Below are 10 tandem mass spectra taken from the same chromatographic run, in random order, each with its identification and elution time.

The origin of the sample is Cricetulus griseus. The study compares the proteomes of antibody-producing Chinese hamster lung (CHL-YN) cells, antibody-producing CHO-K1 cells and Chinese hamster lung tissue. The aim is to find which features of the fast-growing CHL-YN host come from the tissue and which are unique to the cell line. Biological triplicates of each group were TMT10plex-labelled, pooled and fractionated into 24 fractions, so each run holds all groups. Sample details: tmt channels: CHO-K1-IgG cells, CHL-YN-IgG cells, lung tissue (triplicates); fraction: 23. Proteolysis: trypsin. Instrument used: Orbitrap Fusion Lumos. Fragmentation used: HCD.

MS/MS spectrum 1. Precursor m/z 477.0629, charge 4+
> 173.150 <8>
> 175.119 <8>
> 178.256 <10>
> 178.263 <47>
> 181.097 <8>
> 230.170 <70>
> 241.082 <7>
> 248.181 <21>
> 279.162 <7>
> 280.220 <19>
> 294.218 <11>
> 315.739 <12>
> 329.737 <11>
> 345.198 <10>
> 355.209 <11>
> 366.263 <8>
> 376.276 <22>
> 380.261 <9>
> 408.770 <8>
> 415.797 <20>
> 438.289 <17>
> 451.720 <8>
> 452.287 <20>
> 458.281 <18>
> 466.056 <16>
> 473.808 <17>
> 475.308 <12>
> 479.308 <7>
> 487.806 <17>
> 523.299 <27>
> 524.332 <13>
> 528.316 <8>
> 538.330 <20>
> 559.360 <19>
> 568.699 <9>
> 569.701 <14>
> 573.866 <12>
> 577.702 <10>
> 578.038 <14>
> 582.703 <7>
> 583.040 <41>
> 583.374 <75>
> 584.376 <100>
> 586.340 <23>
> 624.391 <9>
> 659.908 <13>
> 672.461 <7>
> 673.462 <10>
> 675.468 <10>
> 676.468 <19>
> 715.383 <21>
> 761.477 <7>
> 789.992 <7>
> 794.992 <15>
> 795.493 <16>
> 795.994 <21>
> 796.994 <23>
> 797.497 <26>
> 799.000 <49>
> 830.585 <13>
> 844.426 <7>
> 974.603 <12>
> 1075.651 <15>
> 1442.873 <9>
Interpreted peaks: [(230.170, "whole tag"), (376.276, "y1"), (415.797, "y3++"), (452.287, "b5++"), (538.330, "b7++"), (487.806, "b6++"), (1075.651, "b7"), (830.585, "y3"), (659.908, "y9++"), (573.866, "y7++"), (974.603, "b6"), (294.218, "b1++"), (329.737, "b2++"), (380.261, "b3++"), (624.391, "y8++"), (408.770, "b4++")]
Candidates:
- [TMT6plex]-K[TMT6plex]ATGSATPK[TMT6plex]K[TMT6plex] (99%)
tR = 26.0 min

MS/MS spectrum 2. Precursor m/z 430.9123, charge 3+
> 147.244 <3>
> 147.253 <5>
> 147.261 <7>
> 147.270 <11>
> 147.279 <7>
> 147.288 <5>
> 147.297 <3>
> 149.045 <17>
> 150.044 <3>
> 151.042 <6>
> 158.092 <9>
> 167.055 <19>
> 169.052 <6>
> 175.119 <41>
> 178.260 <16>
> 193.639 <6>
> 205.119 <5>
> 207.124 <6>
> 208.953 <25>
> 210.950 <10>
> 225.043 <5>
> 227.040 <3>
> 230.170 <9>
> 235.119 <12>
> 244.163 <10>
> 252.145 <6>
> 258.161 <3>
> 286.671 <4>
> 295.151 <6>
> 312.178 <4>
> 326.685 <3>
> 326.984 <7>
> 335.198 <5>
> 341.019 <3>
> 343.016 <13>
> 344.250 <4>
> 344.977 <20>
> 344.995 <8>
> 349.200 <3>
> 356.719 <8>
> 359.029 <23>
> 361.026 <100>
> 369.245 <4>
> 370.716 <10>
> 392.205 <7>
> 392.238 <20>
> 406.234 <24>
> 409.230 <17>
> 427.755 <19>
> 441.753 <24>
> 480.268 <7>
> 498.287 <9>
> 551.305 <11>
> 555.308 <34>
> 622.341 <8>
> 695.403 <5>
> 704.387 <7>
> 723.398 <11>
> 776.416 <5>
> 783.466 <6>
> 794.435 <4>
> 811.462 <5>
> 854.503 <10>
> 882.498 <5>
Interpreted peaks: [(175.119, "y1"), (555.308, "b3-NH3"), (441.753, "b7++"), (406.234, "b6++"), (409.230, "y3"), (551.305, "y5"), (723.398, "b5-NH3"), (854.503, "a7"), (370.716, "b5++"), (230.170, "whole tag"), (158.092, "y1-NH3"), (498.287, "b2-NH3"), (622.341, "y6"), (480.268, "y4"), (392.205, "y3-NH3"), (193.639, "b1++"), (295.151, "y2-NH3"), (783.466, "a6"), (811.462, "b6"), (335.198, "b4++"), (776.416, "y8"), (882.498, "b7"), (205.119, "y3++"), (286.671, "b3++"), (312.178, "y2"), (794.435, "b6-NH3"), (258.161, "b2++"), (326.685, "b4-NH3++")]
Candidates:
- [TMT6plex]-REGPAAAPHR (99%)
tR = 12.9 min

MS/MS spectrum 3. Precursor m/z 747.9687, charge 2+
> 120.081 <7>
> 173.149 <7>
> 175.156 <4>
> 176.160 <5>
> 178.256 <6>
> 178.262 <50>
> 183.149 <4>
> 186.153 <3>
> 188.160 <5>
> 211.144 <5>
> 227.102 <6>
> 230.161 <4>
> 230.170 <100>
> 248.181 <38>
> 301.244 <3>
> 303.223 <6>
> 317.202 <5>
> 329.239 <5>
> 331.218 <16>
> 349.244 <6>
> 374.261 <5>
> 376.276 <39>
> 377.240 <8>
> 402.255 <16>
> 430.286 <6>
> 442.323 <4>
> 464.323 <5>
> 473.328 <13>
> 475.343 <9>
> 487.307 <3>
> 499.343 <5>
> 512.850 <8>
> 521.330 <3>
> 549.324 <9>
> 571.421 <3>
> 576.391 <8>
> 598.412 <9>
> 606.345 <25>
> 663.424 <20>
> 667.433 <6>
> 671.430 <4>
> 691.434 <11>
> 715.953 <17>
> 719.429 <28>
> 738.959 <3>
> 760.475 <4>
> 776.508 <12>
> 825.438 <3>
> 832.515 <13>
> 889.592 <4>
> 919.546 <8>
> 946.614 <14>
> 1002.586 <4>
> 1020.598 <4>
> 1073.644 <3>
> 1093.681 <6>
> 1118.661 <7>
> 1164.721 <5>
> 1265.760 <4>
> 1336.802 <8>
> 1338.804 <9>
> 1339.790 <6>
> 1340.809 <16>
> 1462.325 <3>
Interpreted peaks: [(230.170, "whole tag"), (376.276, "y1"), (719.429, "b5"), (606.345, "b4"), (663.424, "y4"), (402.255, "b2"), (331.218, "b1"), (946.614, "y7"), (832.515, "b6"), (776.508, "y5"), (691.434, "a5"), (475.343, "y2"), (549.324, "b3"), (576.391, "y3"), (919.546, "b7"), (120.081, "Imm-F"), (1093.681, "y8"), (303.223, "a1"), (374.261, "a2"), (1164.721, "y9"), (889.592, "y6"), (1020.598, "b8"), (1002.586, "b8-H2O"), (738.959, "p-H2O++"), (521.330, "a3")]
Candidates:
- [TMT6plex]-TAFGIISTVK[TMT6plex] (99%)
tR = 64.5 min

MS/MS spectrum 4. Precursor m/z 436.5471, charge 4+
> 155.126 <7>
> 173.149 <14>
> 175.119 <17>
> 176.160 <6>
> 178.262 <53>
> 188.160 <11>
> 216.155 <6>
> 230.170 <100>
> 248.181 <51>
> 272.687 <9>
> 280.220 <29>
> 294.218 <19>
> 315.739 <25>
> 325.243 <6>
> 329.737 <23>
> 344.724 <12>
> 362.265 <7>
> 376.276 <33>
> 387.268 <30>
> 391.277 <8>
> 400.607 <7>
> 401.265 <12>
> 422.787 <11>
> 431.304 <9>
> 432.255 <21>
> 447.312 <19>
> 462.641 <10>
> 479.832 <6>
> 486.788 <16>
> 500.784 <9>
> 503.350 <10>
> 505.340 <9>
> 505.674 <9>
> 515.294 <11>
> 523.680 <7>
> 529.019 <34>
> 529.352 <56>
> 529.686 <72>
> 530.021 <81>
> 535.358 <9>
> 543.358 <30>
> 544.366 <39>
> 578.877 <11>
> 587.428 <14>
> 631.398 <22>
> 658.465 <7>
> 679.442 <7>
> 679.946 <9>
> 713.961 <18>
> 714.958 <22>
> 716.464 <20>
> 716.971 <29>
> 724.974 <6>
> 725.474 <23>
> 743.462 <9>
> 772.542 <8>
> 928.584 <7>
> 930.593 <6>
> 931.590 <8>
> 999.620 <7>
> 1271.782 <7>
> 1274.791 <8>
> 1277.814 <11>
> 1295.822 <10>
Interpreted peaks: [(230.170, "whole tag"), (544.366, "y3"), (376.276, "y1"), (543.358, "y6++"), (329.737, "b2++"), (631.398, "y4"), (447.312, "y2"), (294.218, "b1++"), (587.428, "b1"), (578.877, "y7++"), (272.687, "y3++"), (658.465, "b2"), (400.607, "b5+++")]
Candidates:
- [TMT6plex]-K[TMT6plex]APK[TMT6plex]SPAK[TMT6plex] (99%)
tR = 26.3 min

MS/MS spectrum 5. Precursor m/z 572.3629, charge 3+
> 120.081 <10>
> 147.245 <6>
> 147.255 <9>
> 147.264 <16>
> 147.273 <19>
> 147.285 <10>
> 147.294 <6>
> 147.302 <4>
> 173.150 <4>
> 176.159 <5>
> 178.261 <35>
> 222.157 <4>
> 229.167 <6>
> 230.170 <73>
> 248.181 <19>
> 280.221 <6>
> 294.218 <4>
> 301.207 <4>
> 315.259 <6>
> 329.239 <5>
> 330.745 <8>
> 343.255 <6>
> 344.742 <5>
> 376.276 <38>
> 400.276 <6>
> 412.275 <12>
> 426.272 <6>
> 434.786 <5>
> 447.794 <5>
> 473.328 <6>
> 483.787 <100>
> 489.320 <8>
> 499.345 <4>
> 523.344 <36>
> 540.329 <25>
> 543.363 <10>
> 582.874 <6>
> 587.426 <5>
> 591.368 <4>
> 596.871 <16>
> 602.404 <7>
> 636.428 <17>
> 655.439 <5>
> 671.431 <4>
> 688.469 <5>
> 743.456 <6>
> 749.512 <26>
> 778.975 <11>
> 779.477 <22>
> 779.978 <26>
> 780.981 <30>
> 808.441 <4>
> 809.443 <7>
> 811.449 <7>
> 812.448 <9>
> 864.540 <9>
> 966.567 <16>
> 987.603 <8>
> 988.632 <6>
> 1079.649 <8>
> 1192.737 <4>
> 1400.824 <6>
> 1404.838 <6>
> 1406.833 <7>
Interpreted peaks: [(483.787, "b4++"), (230.170, "whole tag"), (376.276, "y1"), (523.344, "y2"), (749.512, "y4"), (540.329, "b5++"), (636.428, "y3"), (596.871, "b6++"), (966.567, "b4"), (120.081, "Imm-F"), (864.540, "y5"), (1079.649, "b5"), (426.272, "b3++"), (344.742, "b2++"), (587.426, "b1"), (688.469, "b2"), (294.218, "b1++"), (1192.737, "b6")]
Candidates:
- [TMT6plex]-K[TMT6plex]TYDLLFK[TMT6plex] (99%)
tR = 62.1 min

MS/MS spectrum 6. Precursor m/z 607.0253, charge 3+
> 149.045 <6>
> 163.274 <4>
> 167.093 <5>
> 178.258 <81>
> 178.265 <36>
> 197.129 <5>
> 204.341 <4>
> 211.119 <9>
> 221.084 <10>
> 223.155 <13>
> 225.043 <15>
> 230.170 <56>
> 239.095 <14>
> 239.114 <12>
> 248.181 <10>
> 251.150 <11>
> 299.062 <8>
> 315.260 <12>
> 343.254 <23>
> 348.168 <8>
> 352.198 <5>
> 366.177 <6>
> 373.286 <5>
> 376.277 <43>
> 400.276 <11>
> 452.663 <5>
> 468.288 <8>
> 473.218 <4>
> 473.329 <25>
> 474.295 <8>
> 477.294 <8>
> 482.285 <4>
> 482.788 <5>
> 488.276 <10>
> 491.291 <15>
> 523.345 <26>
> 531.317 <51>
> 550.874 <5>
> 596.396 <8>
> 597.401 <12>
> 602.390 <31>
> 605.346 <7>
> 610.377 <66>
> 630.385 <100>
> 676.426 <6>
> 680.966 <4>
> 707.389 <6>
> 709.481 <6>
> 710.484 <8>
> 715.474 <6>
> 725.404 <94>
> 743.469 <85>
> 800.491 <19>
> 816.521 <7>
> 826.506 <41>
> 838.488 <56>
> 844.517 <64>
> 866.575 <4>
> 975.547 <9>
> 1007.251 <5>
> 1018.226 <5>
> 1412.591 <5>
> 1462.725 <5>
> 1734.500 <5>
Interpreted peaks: [(630.385, "b4"), (725.404, "y4"), (743.469, "b5"), (610.377, "y3"), (844.517, "b6"), (838.488, "y5"), (230.170, "whole tag"), (531.317, "b3"), (376.277, "y1"), (826.506, "b6-H2O"), (602.390, "a4"), (523.345, "y2"), (343.254, "b1"), (491.291, "b7++"), (223.155, "internal HL-CO"), (315.260, "a1"), (239.114, "internal TH"), (251.150, "internal HL"), (488.276, "y6++"), (211.119, "internal TH-CO"), (975.547, "y6"), (474.295, "b2"), (816.521, "a6"), (605.346, "b9++"), (715.474, "a5"), (707.389, "y4-H2O"), (366.177, "internal HLD"), (352.198, "internal LTH"), (482.788, "b7-H2O++ isotope"), (482.285, "b7-H2O++")]
Candidates:
- [TMT6plex]-IMGVLTHLDSFK[TMT6plex] (99%)
tR = 73.3 min

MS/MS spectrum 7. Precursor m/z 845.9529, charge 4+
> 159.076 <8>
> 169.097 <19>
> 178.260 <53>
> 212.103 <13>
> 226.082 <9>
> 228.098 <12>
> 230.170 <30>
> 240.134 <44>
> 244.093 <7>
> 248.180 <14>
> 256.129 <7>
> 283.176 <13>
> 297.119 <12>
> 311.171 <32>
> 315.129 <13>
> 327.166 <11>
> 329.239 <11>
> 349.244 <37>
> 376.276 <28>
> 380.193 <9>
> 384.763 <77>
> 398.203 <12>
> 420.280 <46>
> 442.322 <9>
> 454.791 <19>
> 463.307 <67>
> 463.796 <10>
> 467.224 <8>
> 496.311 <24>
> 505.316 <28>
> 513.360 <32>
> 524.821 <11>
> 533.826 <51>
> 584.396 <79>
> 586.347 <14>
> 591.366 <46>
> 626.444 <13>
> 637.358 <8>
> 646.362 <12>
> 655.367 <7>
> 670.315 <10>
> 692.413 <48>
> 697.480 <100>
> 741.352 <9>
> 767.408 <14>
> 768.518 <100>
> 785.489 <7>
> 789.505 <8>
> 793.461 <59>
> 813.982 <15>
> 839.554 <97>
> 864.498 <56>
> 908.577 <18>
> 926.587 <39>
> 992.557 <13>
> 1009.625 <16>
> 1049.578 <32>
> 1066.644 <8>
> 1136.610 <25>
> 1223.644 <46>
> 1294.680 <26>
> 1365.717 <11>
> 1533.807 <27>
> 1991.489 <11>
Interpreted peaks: [(697.480, "b5"), (768.518, "b6"), (839.554, "b7"), (584.396, "b4"), (463.307, "y2"), (793.461, "y5"), (864.498, "y6"), (692.413, "y4"), (591.366, "y3"), (1223.644, "y10"), (240.134, "internal APA"), (926.587, "b8"), (513.360, "b3"), (1049.578, "y8"), (311.171, "internal APAA"), (230.170, "whole tag"), (376.276, "y1"), (1533.807, "y14"), (1294.680, "y11"), (1136.610, "y9"), (169.097, "internal AP"), (908.577, "b8-H2O"), (1009.625, "b9-H2O"), (767.408, "y14++"), (992.557, "y7"), (398.203, "internal PAAAS"), (329.239, "b1"), (1365.717, "y12"), (327.166, "internal SAPA"), (442.322, "b2"), (1066.644, "b10-H2O"), (159.076, "internal AS"), (256.129, "internal SAP")]
Candidates:
- [TMT6plex]-VLAALAASTGSSSVASSSAPAAASSGQATTQSK[TMT6plex] (99%)
tR = 62.0 min

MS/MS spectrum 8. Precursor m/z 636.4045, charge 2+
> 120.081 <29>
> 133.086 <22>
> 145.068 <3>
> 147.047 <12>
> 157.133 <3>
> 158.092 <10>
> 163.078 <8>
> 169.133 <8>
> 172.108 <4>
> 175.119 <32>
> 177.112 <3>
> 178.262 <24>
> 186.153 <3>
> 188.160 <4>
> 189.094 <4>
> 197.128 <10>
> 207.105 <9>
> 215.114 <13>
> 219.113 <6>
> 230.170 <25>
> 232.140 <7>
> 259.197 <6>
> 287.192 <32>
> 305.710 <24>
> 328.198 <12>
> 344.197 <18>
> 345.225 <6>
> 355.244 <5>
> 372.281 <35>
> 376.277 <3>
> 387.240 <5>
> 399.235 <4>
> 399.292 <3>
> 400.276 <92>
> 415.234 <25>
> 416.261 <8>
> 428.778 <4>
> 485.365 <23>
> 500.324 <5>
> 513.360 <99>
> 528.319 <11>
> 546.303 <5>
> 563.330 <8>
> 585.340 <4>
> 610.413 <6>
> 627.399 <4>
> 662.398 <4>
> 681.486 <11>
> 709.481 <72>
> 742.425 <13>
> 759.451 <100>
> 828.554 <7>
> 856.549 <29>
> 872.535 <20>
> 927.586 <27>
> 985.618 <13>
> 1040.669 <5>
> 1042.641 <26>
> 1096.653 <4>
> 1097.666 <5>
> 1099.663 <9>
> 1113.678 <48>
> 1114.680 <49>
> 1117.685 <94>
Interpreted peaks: [(759.451, "y7"), (513.360, "b3"), (400.276, "b2"), (709.481, "b5"), (372.281, "a2"), (175.119, "y1"), (287.192, "b1"), (120.081, "Imm-F"), (856.549, "b6"), (927.586, "b7"), (230.170, "whole tag"), (415.234, "internal PVFA"), (485.365, "a3"), (872.535, "y8"), (344.197, "internal PVF"), (985.618, "y9"), (742.425, "y7-NH3"), (215.114, "y2-NH3"), (328.198, "y3-NH3"), (681.486, "a5"), (528.319, "internal PVFAL"), (158.092, "y1-NH3"), (197.128, "internal PV"), (563.330, "y5"), (416.261, "y4"), (169.133, "internal PV-CO"), (828.554, "a6"), (232.140, "y2"), (610.413, "b4"), (345.225, "y3"), (219.113, "internal FA"), (259.197, "a1"), (1040.669, "b8"), (546.303, "y5-NH3"), (627.399, "p-H2O++"), (399.235, "y4-NH3"), (662.398, "y6"), (585.340, "internal PVFALG")]
Candidates:
- [TMT6plex]-GLIPVFALGR (99%)
tR = 72.6 min

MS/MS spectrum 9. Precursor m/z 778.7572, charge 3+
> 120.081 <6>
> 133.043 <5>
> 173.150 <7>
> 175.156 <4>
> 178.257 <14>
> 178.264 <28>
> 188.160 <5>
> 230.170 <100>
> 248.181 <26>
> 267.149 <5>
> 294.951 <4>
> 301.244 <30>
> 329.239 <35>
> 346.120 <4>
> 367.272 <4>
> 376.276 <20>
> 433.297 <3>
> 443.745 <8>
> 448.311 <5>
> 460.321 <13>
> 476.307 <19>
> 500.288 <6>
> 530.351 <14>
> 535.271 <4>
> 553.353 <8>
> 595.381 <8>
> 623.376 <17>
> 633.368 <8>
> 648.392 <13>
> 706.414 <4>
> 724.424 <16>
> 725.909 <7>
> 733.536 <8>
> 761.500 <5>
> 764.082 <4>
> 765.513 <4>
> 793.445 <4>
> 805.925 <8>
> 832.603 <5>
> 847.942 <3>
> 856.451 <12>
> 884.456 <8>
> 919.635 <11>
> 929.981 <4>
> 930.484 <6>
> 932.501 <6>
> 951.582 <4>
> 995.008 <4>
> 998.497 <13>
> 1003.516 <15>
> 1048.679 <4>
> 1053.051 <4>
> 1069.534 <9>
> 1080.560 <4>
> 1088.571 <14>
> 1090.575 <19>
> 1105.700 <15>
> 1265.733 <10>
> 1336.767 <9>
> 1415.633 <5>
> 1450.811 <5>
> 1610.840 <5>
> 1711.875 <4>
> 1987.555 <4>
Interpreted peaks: [(230.170, "whole tag"), (329.239, "b1"), (301.244, "a1"), (376.276, "y1"), (476.307, "b2"), (623.376, "b3"), (724.424, "b4"), (1105.700, "y6"), (1003.516, "y13++"), (460.321, "y4++"), (998.497, "b6"), (856.451, "y11++"), (919.635, "y4"), (1265.733, "y7"), (1336.767, "y8"), (1069.534, "b7"), (733.536, "y2"), (884.456, "b5"), (553.353, "y6++"), (595.381, "a3"), (633.368, "y7++"), (805.925, "y10++"), (725.909, "y9++"), (930.484, "y12++ isotope"), (120.081, "Imm-F"), (1610.840, "y10"), (1415.633, "b10"), (448.311, "a2"), (1450.811, "y9"), (133.043, "Imm-C(cam)"), (832.603, "y3"), (929.981, "y12++"), (367.272, "y2++"), (995.008, "y13-NH3++"), (1048.679, "y5"), (1711.875, "y11"), (346.120, "internal C[Carbamidomethyl]NA"), (706.414, "b4-H2O"), (847.942, "y11-NH3++")]
Candidates:
- [TMT6plex]-VFFTC[Carbamidomethyl]NAC[Carbamidomethyl]GESVK[TMT6plex]K[TMT6plex] (99%)
tR = 56.2 min

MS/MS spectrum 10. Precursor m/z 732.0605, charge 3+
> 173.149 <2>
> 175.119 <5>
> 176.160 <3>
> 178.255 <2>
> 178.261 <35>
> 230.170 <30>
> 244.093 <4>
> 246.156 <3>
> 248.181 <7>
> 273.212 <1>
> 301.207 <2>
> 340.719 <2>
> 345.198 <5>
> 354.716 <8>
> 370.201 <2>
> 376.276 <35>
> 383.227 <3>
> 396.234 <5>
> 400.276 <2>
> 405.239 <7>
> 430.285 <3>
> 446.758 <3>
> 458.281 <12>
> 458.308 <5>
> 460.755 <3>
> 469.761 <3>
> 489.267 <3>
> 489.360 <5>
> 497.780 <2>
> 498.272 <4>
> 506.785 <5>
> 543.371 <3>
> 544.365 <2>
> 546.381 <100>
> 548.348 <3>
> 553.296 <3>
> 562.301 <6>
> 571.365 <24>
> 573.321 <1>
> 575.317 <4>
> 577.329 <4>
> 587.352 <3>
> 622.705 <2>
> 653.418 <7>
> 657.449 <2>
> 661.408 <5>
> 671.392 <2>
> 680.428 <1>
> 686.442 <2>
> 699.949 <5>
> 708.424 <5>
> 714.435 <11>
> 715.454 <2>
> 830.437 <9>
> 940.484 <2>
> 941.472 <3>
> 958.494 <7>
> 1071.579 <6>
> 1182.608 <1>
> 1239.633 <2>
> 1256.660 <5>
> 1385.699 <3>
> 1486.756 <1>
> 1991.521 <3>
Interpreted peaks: [(230.170, "whole tag"), (571.365, "b3"), (458.281, "b2"), (830.437, "y7"), (354.716, "b4++"), (958.494, "y8"), (405.239, "b5++"), (1071.579, "y9"), (562.301, "b8++"), (708.424, "b4"), (458.308, "y4"), (175.119, "y1"), (1256.660, "y11"), (396.234, "b5-H2O++"), (345.198, "b1"), (498.272, "b7++"), (941.472, "y8-NH3"), (553.296, "b8-H2O++"), (469.761, "b6++"), (543.371, "a3"), (489.267, "b7-H2O++"), (430.285, "a2"), (587.352, "y5"), (1385.699, "y12"), (460.755, "b6-H2O++"), (246.156, "y2"), (940.484, "y8-H2O"), (1239.633, "y11-NH3"), (1182.608, "y10-NH3"), (1486.756, "y13"), (680.428, "a4")]
Candidates:
- [TMT6plex]-DLIHTEGQLQNEEIVAR (99%)
tR = 53.4 min